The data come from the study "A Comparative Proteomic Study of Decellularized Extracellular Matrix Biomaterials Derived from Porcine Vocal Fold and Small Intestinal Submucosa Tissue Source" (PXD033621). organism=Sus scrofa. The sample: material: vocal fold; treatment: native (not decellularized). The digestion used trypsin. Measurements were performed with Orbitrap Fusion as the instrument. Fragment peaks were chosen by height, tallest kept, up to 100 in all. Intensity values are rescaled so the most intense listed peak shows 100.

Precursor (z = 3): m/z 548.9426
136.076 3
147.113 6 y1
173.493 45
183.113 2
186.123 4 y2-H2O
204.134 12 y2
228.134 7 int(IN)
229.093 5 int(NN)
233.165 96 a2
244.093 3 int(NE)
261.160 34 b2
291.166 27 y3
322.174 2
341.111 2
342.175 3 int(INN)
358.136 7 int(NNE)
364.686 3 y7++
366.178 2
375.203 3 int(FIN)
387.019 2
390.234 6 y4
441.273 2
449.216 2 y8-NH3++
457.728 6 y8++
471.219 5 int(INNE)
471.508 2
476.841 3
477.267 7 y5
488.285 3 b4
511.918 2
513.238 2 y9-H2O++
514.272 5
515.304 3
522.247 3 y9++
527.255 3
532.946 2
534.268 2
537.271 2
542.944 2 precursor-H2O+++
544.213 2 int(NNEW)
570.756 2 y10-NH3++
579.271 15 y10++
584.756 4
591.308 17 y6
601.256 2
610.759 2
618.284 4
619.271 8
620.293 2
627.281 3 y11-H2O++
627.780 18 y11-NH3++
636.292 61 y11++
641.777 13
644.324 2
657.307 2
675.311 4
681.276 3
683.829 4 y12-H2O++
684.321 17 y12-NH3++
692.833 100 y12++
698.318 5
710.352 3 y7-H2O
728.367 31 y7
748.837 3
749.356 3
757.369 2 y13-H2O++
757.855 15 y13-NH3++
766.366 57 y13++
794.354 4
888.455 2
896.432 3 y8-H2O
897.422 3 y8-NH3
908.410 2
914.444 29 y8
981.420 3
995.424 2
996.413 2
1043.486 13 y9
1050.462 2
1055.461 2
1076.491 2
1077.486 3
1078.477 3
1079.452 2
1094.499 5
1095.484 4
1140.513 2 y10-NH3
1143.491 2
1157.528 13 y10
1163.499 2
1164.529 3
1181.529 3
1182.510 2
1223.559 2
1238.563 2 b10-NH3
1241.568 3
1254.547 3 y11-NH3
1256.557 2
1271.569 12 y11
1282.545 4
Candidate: IFINNEWHNSVSGK (99%)
PTMs: none | Formula: C74H109N21O22 | Monoisotopic mass: 1643.8056 Da | Mass error: +0.2 ppm | Observed mass: 1643.806 Da | Order taken from the database: none